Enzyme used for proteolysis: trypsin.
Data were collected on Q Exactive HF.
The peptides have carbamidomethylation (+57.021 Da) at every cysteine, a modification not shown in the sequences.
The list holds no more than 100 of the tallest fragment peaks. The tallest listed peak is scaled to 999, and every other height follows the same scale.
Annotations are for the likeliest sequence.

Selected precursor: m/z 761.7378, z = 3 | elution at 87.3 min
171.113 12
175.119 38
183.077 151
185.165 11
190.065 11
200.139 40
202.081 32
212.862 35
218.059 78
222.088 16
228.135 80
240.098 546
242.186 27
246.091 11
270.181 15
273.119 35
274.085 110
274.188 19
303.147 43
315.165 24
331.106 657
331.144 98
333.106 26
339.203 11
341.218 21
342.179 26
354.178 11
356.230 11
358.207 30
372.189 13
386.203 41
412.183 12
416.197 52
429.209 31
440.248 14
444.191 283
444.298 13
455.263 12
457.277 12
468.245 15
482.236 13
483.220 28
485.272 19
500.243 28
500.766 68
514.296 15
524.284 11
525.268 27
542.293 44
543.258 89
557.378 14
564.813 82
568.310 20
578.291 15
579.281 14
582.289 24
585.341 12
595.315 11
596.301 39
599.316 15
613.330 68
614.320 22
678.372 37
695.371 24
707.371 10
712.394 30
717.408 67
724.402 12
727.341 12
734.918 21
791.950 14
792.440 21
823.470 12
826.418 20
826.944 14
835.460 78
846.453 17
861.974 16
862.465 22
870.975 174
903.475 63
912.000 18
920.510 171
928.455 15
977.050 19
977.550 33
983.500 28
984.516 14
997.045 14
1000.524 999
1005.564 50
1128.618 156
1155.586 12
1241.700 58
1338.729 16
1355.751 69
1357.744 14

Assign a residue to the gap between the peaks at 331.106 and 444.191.
They sit 113.085 apart, and that matches leucine or isoleucine (L/I) (residue mass 113.084).

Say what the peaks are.
| m/z | ion |
|---|---|
| 171.113 | GL internal |
| 175.119 | y1+ |
| 190.065 | CG-CO internal |
| 200.139 | NL-CO internal |
| 202.081 | SN internal |
| 218.059 | CG internal |
| 228.135 | NL internal |
| 242.186 | LK internal |
| 246.091 | a2+ |
| 270.181 | K[Acetyl]V internal |
| 273.119 | ASN internal |
| 274.085 | b2+ |
| 274.188 | y2+ |
| 315.165 | SNL internal |
| 331.106 | b3+ |
| 331.144 | CGL internal |
| 341.218 | LNL internal |
| 342.179 | NLN internal |
| 356.230 | NLK internal |
| 372.189 | VASN internal |
| 386.203 | ASNL internal |
| 416.197 | a4+ |
| 429.209 | SNLN internal |
| 444.191 | b4+ |
| 444.298 | y3+ |
| 455.263 | NLNL internal |
| 500.766 | y8++ |
| 543.258 | b5+ |
| 557.378 | y4+ |
| 564.813 | y9++ |
| 678.372 | y11++ |
| 717.408 | y5+ |
| 727.341 | PGECLK[Acetyl] internal |
| 734.918 | y12++ |
| 791.950 | y13++ |
| 826.944 | y14-NH3++ |
| 835.460 | y14++ |
| 846.453 | y6+ |
| 861.974 | y15-H2O++ |
| 862.465 | y15-NH3++ |
| 870.975 | y15++ |
| 903.475 | y7+ |
| 912.000 | y16-NH3++ |
| 920.510 | y16++ |
| 928.455 | b9+ |
| 977.050 | y17++ |
| 977.550 | y17++ isotope |
| 983.500 | y8-NH3+ |
| 997.045 | y18-NH3++ |
| 1000.524 | y8+ |
| 1005.564 | y18++ |
| 1128.618 | y9+ |
| 1155.586 | b11+ |
| 1241.700 | y10+ |
| 1338.729 | y11-NH3+ |
| 1355.751 | y11+ |

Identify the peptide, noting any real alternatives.
[Acetyl]-ACGLVASNLNLKPGECLK[Acetyl]VR
P(correct): 0.99

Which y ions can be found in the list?
y1, y2, y3, y4, y5, y6, y7, y8, y9, y10, y11, y12, y13, y14, y15, y16, y17 and y18.

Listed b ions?
b2, b3, b4, b5, b9 and b11.

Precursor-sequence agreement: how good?
The calculated m/z is 761.7364, so the error is +1.8 ppm.